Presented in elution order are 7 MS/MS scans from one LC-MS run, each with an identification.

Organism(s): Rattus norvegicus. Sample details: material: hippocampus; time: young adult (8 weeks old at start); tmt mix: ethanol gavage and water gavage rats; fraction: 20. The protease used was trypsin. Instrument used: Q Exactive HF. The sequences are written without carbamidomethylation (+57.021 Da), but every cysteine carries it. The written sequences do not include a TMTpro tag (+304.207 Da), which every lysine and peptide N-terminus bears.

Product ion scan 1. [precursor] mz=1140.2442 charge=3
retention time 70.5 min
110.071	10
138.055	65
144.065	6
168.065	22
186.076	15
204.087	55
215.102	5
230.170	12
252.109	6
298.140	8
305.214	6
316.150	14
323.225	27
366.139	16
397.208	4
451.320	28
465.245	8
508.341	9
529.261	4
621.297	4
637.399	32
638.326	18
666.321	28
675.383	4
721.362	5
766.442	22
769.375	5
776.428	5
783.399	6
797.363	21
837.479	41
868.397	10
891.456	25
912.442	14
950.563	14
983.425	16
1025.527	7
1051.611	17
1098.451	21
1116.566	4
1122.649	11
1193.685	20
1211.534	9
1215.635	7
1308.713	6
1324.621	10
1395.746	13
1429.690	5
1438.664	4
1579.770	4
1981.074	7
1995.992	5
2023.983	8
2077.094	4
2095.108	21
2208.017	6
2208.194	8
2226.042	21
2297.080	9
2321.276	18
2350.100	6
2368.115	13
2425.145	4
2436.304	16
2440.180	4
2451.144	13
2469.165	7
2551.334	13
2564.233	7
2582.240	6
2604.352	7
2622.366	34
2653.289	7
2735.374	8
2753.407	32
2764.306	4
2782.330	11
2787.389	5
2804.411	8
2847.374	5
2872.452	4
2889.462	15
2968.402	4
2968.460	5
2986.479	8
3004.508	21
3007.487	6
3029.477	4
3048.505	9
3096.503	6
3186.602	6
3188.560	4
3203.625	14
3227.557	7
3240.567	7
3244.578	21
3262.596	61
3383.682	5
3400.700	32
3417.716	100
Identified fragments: 451.320 -> y1 | 637.399 -> y2 | 766.442 -> y3 | 837.479 -> y4 | 950.563 -> y5 | 1051.611 -> y6 | 1122.649 -> y7 | 1193.685 -> y8 | 1308.713 -> y9 | 1395.746 -> y10 | 2023.983 -> b16 | 2226.042 -> b18 | 2297.080 -> b19 | 2368.115 -> b20 | 2469.165 -> b21 | 2582.240 -> b22 | 2653.289 -> b23 | 2782.330 -> b24 | 2968.402 -> b25 | 2208.017 -> b18-H2O | 2350.100 -> b20-H2O | 2451.144 -> b21-H2O | 2564.233 -> b22-H2O | 2764.306 -> b24-H2O | 1995.992 -> a16 | 298.140 -> int. DTV-H2O | 316.150 -> int. DTV | 110.071 -> immonium H | 305.214 -> cleaved tag
Candidates, best first:
1. VDTVNHMADDLINSGHSDAATIAEWK | fairly high
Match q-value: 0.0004
Precursor neutral mass: 3417.711 Da

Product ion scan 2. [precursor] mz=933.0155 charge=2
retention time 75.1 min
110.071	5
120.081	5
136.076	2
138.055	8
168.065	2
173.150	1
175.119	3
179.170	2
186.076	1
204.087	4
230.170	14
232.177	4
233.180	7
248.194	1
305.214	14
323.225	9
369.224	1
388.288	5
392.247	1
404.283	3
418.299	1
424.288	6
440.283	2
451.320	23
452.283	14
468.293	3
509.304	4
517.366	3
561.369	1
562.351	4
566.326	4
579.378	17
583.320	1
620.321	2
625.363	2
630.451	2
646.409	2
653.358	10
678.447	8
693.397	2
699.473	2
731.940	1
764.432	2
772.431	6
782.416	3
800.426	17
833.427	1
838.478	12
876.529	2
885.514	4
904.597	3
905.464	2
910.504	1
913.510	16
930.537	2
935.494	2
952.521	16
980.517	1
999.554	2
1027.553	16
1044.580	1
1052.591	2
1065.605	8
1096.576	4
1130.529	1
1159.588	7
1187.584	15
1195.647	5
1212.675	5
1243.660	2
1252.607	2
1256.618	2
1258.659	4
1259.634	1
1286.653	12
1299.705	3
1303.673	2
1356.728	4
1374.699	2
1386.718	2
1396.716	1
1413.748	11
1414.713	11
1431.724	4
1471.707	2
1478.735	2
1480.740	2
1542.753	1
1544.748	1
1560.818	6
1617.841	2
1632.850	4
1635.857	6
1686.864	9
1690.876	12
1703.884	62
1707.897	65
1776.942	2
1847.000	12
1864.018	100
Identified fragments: 451.320 -> y1 | 579.378 -> y2 | 678.447 -> y3 | 838.478 -> y4 | 952.521 -> y5 | 1065.605 -> y6 | 1212.675 -> y7 | 1299.705 -> y8 | 1356.728 -> y9 | 1413.748 -> y10 | 452.283 -> b1 | 509.304 -> b2 | 566.326 -> b3 | 653.358 -> b4 | 800.426 -> b5 | 913.510 -> b6 | 1027.553 -> b7 | 1187.584 -> b8 | 1286.653 -> b9 | 1414.713 -> b10 | 561.369 -> y2-H2O | 562.351 -> y2-NH3 | 935.494 -> y5-NH3 | 1195.647 -> y7-NH3 | 782.416 -> b5-H2O | 424.288 -> a1 | 625.363 -> a4 | 772.431 -> a5 | 885.514 -> a6 | 999.554 -> a7 | 1159.588 -> a8 | 1258.659 -> a9 | 1386.718 -> a10 | 120.081 -> immonium F | 305.214 -> cleaved tag
Candidates, best first:
1. FGGSFLNCVQK | high
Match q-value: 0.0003
Precursor neutral mass: 1864.016 Da

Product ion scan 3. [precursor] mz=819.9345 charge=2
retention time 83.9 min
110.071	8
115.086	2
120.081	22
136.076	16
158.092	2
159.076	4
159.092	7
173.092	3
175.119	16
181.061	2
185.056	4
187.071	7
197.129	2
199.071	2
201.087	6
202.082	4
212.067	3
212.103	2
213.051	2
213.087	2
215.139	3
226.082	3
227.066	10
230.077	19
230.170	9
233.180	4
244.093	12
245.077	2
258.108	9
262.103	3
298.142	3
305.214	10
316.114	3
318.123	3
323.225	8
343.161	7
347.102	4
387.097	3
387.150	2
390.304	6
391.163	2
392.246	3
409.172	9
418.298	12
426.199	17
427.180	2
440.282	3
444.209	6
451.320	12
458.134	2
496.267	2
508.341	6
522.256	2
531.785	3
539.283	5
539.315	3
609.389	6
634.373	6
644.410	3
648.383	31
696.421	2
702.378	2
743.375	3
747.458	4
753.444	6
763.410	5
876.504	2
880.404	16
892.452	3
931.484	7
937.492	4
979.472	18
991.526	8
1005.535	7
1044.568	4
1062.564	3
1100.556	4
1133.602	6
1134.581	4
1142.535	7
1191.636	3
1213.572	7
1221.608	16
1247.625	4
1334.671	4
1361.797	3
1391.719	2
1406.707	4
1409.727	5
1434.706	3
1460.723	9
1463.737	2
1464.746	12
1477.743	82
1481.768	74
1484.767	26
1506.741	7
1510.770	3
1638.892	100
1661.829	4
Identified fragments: 175.119 -> y1 | 937.492 -> y8 | 1100.556 -> y9 | 1247.625 -> y10 | 392.246 -> b1 | 539.315 -> b2 | 702.378 -> b3 | 931.484 -> b6 | 1044.568 -> b7 | 1191.636 -> b8 | 1464.746 -> b10 | 158.092 -> y1-NH3 | 318.123 -> y2-NH3 | 120.081 -> immonium F | 136.076 -> immonium Y | 305.214 -> cleaved tag
Candidates, best first:
1. SFYGTALFLCR | fairly high
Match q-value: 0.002
Precursor neutral mass: 1637.854 Da
Likely also present: ISEIEDAAFLAR (2+, m/z 819.96): 634.373 -> b3 | 648.383 -> y6 | 747.458 -> b4 | 763.410 -> y7 | 876.504 -> b5 | 892.452 -> y8 | 991.526 -> b6 | 1005.535 -> y9 | 1062.564 -> b7 | 1133.602 -> b8 | 1134.581 -> y10 | 1221.608 -> y11

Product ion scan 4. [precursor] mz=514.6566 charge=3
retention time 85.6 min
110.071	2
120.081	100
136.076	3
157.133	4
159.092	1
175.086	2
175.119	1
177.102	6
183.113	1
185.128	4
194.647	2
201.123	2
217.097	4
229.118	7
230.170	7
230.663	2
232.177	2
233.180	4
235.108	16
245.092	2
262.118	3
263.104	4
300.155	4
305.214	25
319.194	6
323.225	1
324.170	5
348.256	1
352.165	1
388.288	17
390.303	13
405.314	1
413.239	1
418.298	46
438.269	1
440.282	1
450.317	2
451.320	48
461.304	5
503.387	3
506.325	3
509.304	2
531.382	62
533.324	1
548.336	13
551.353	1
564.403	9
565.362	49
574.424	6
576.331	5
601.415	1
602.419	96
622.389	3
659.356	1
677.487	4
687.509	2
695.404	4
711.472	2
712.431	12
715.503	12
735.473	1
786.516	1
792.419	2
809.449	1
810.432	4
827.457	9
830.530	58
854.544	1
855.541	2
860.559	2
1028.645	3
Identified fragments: 451.320 -> y1 | 565.362 -> y2 | 712.431 -> y3 | 827.457 -> y4 | 418.298 -> b1 | 531.382 -> b2 | 602.419 -> b3 | 715.503 -> b4 | 830.530 -> b5 | 548.336 -> y2-NH3 | 695.404 -> y3-NH3 | 809.449 -> y4-H2O | 810.432 -> y4-NH3 | 390.303 -> a1 | 503.387 -> a2 | 574.424 -> a3 | 687.509 -> a4 | 157.133 -> int. LA-CO | 185.128 -> int. LA | 201.123 -> int. LD-CO | 229.118 -> int. LD | 235.108 -> int. DF-CO | 262.118 -> int. FN | 263.104 -> int. DF | 300.155 -> int. ALD | 413.239 -> int. LALD | 120.081 -> immonium F | 305.214 -> cleaved tag
Candidates, best first:
1. ILALDFNK | high
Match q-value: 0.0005
Precursor neutral mass: 1540.948 Da

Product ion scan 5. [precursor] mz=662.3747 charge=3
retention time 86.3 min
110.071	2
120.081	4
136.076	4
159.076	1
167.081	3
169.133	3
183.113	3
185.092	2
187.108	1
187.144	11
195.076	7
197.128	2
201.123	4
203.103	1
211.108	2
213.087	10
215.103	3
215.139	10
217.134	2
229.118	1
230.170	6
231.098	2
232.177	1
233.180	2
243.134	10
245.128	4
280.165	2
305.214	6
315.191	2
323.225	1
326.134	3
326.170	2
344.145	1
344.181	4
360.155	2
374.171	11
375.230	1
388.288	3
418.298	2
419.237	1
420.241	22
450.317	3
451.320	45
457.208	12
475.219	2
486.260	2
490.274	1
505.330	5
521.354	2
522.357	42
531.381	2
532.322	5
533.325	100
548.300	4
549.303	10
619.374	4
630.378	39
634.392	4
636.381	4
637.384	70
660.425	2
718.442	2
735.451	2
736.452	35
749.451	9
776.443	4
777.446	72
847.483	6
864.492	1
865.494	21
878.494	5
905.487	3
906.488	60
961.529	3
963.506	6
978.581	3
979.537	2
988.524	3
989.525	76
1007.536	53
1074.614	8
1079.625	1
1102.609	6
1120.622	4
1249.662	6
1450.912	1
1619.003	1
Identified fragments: 451.320 -> y1 | 522.357 -> y2 | 637.384 -> y3 | 736.452 -> y4 | 865.494 -> y5 | 978.581 -> y6 | 1079.625 -> y7 | 420.241 -> b1 | 533.325 -> b2 | 630.378 -> b3 | 777.446 -> b4 | 906.488 -> b5 | 1007.536 -> b6 | 1120.622 -> b7 | 1249.662 -> b8 | 619.374 -> y3-H2O | 718.442 -> y4-H2O | 847.483 -> y5-H2O | 989.525 -> b6-H2O | 1102.609 -> b7-H2O | 505.330 -> a2 | 749.451 -> a4 | 878.494 -> a5 | 979.537 -> a6 | 187.108 -> int. VD-CO | 187.144 -> int. TL-CO | 197.128 -> int. TL-H2O | 201.123 -> int. EV-CO | 203.103 -> int. ET-CO | 211.108 -> int. EV-H2O | 213.087 -> int. ET-H2O | 215.103 -> int. VD | 215.139 -> int. TL | 217.134 -> int. PF-CO | 229.118 -> int. EV | 231.098 -> int. ET | 243.134 -> int. LE | 245.128 -> int. PF | 326.134 -> int. EVD-H2O | 326.170 -> int. ETL-H2O | 344.145 -> int. EVD | 344.181 -> int. ETL | 374.171 -> int. PFE | 475.219 -> int. PFET | 120.081 -> immonium F | 305.214 -> cleaved tag
Candidates, best first:
1. DLPFETLEVDAK | high
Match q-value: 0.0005
Precursor neutral mass: 1984.102 Da

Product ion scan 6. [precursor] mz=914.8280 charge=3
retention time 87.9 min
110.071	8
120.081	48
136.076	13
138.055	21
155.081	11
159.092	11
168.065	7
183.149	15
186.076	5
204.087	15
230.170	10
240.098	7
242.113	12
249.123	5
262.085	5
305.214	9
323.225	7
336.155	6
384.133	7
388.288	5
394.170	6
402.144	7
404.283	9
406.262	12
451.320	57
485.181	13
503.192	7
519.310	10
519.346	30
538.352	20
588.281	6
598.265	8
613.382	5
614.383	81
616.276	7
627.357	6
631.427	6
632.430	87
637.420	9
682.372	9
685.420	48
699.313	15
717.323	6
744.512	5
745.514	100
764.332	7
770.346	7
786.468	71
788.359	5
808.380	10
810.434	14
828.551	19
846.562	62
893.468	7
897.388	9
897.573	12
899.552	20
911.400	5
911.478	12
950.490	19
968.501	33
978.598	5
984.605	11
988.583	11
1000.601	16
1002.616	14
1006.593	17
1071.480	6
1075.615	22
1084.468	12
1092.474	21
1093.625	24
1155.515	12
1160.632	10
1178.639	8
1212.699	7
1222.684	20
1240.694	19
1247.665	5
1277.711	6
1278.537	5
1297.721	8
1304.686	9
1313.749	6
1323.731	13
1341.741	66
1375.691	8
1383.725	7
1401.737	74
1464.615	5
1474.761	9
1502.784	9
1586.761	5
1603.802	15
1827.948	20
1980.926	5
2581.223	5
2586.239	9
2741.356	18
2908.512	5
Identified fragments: 451.320 -> y1 | 614.383 -> y2 | 685.420 -> y3 | 786.468 -> y4 | 899.552 -> y5 | 1000.601 -> y6 | 1160.632 -> y7 | 1247.665 -> y8 | 1304.686 -> y9 | 1401.737 -> y10 | 1502.784 -> y11 | 406.262 -> b1 | 519.346 -> b2 | 632.430 -> b3 | 745.514 -> b4 | 846.562 -> b5 | 1006.593 -> b6 | 1093.625 -> b7 | 1240.694 -> b8 | 1341.741 -> b9 | 1383.725 -> y10-H2O | 1980.926 -> y15-NH3 | 828.551 -> b5-H2O | 988.583 -> b6-H2O | 1075.615 -> b7-H2O | 1222.684 -> b8-H2O | 1323.731 -> b9-H2O | 978.598 -> a6 | 1212.699 -> a8 | 1313.749 -> a9 | 155.081 -> int. PG | 242.113 -> int. PGS | 249.123 -> int. FT | 262.085 -> int. TC | 336.155 -> int. SFT | 402.144 -> int. PGSC | 503.192 -> int. PGSCT | 616.276 -> int. PGSCTL | 120.081 -> immonium F | 136.076 -> immonium Y | 305.214 -> cleaved tag
Candidates, best first:
1. TIIITCSFTPGSCTLTAYK | high
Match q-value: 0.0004
Precursor neutral mass: 2741.462 Da

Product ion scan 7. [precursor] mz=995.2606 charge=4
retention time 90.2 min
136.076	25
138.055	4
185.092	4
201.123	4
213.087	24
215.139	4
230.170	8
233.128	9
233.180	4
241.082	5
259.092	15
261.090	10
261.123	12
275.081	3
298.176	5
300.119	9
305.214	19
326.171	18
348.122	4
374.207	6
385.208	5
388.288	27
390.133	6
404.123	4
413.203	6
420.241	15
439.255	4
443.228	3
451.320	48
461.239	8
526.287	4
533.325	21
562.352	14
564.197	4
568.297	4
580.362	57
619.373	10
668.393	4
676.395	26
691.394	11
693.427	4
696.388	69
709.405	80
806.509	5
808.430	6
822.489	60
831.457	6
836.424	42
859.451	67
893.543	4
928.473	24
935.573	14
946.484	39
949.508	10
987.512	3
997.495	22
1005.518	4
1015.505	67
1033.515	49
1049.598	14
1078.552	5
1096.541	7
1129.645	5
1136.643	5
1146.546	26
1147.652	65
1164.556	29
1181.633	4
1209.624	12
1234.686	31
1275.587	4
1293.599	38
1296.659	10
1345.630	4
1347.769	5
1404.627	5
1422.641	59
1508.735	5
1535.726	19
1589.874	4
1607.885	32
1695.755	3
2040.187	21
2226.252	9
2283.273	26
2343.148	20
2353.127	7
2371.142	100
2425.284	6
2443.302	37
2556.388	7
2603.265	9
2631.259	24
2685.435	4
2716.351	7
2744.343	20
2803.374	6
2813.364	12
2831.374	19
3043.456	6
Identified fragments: 451.320 -> y1 | 580.362 -> y2 | 709.405 -> y3 | 822.489 -> y4 | 935.573 -> y5 | 1147.652 -> y7 | 1234.686 -> y8 | 1347.769 -> y9 | 1607.885 -> y11 | 2040.187 -> y12 | 2226.252 -> y14 | 2283.273 -> y15 | 2443.302 -> y16 | 2556.388 -> y17 | 2685.435 -> y18 | 420.241 -> b1 | 533.325 -> b2 | 696.388 -> b3 | 859.451 -> b4 | 946.484 -> b5 | 1033.515 -> b6 | 1164.556 -> b7 | 1293.599 -> b8 | 1422.641 -> b9 | 1535.726 -> b10 | 1695.755 -> b11 | 2371.142 -> b15 | 2631.259 -> b17 | 2744.343 -> b18 | 2831.374 -> b19 | 3043.456 -> b21 | 562.352 -> y2-H2O | 691.394 -> y3-H2O | 1129.645 -> y7-H2O | 1589.874 -> y11-H2O | 2425.284 -> y16-H2O | 928.473 -> b5-H2O | 1015.505 -> b6-H2O | 1146.546 -> b7-H2O | 1275.587 -> b8-H2O | 1404.627 -> b9-H2O | 2353.127 -> b15-H2O | 2813.364 -> b19-H2O | 668.393 -> a3 | 831.457 -> a4 | 1005.518 -> a6 | 2343.148 -> a15 | 2603.265 -> a17 | 2716.351 -> a18 | 2803.374 -> a19 | 185.092 -> int. SP | 201.123 -> int. LS | 213.087 -> int. PD | 233.128 -> int. PY-CO | 241.082 -> int. EE-H2O | 259.092 -> int. EE | 261.090 -> int. ME | 261.123 -> int. PY | 275.081 -> int. CGG | 298.176 -> int. LSP | 300.119 -> int. SPD | 326.171 -> int. PDI | 348.122 -> int. SME | 374.207 -> int. PYL | 390.133 -> int. MEE | 404.123 -> int. CGGE | 413.203 -> int. LSPD | 439.255 -> int. PDIL | 461.239 -> int. PYLS | 568.297 -> int. PDILE | 619.373 -> int. GEK | 676.395 -> int. GGEK | 693.427 -> int. KPY | 806.509 -> int. KPYL | 136.076 -> immonium Y | 305.214 -> cleaved tag
Candidates, best first:
1. DIYYSSMEEICGGEKPYLSPDILEEK | high
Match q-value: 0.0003
Precursor neutral mass: 3977.013 Da